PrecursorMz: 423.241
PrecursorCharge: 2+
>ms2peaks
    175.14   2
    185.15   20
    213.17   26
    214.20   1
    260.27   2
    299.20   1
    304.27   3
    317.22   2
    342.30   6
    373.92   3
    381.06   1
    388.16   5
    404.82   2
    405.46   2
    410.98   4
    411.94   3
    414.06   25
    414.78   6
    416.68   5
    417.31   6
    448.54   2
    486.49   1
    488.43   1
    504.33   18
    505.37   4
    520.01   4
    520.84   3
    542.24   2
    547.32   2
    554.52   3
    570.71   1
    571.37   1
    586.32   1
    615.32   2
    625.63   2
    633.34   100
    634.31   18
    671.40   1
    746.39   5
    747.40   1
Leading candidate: VLESLER (prob. 0.50); or VLESIER (prob. 0.50)
I/L variants: identical fragment masses.
Measured neutral mass: 844.467 Da
Fragment ions, taking the likeliest candidate: 175.14 -> y1 | 304.27 -> y2 | 417.31 -> y3 | 504.33 -> y4 | 633.34 -> y5 | 746.39 -> y6 | 373.92 -> y6(2+) | 213.17 -> b2 | 342.30 -> b3 | 671.40 -> b6 | 615.32 -> y5-H2O | 185.15 -> a2 | 414.06 -> precursor-H2O(2+) | 505.37 -> y4 isotope | 634.31 -> y5 isotope | 747.40 -> y6 isotope

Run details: The sample derives from Magallana gigas. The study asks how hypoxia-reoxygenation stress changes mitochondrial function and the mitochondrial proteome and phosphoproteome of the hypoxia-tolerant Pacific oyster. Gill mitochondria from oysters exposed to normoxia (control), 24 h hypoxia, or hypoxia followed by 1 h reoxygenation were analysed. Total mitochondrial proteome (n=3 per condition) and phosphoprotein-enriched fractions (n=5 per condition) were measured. Conditions of this sample: material: gill mitochondria; extract: phosphoprotein-enriched mitochondrial proteins. Proteolysis: trypsin. Fragment m/z values are accurate only to about 0.5.